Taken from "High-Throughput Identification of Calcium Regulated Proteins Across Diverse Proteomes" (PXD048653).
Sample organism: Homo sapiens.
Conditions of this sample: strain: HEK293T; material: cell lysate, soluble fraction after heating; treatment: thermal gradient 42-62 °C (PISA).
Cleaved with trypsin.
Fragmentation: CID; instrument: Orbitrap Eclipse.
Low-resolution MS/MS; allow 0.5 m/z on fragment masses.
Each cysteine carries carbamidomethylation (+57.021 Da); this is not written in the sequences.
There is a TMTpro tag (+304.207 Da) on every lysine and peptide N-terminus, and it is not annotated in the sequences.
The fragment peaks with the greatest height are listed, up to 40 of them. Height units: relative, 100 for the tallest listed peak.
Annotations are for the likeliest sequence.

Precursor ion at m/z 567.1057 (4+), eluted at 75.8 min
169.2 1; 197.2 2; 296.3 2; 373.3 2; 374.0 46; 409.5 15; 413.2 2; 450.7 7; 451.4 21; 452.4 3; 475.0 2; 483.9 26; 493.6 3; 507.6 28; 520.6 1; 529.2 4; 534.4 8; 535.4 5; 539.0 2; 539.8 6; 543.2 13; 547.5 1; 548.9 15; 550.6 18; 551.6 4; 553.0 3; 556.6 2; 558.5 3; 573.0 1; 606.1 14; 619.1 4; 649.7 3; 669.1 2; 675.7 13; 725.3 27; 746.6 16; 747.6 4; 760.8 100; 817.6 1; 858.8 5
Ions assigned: [(451.4, "y1 +K"), (550.6, "y2 +V"), (649.7, "y3 +V"), (746.6, "y4 +P"), (374.0, "y4^2+"), (409.5, "y5^2+ +A"), (619.1, "b6^2+"), (675.7, "b7^2+ +L"), (725.3, "b8^2+ +V"), (760.8, "b9^2+ +A"), (858.8, "b11^2+ +PV"), (452.4, "y1 13C"), (551.6, "y2 13C"), (747.6, "y4 13C")]
Best match: TKAPDDLVAPVVK
Certainty: 0.99
PTMs: only the fixed ones; Theoretical neutral mass: 2264.3926 Da; Mass error: +0.5 ppm; Intensity explained: 64%; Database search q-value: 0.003; Taxon: Homo sapiens; Order taken from the database: T1-D6